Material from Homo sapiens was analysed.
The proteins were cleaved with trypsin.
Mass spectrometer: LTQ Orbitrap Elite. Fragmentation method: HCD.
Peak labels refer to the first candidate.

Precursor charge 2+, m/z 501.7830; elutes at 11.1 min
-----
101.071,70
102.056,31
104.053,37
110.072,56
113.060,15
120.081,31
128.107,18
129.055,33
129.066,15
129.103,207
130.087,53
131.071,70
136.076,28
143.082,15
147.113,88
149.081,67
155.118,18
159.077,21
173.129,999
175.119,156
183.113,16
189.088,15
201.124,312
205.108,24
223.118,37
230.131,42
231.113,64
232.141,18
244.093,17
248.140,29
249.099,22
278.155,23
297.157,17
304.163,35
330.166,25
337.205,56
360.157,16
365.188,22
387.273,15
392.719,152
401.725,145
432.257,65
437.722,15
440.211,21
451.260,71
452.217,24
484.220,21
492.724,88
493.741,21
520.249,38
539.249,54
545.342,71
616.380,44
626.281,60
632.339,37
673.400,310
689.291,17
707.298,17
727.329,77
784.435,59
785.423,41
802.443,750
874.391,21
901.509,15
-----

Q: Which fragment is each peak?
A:
y1 175.12
y2 304.16
y3 432.26
y4 545.34
y5 616.38
y6 673.40
y6^2 337.21
y7 802.44
y7^2 401.73
y8 901.51
y8^2 451.26
b2 201.12
b3 330.17
y7-18 784.44
y7-17 785.42
y7-18^2 392.72
b2-18 183.11
b5-18 440.21
a2 173.13
int GA-28 101.07
int GA 129.07
imm(E) 102.06

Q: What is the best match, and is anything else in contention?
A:
- TVEGALKER	confident, 99%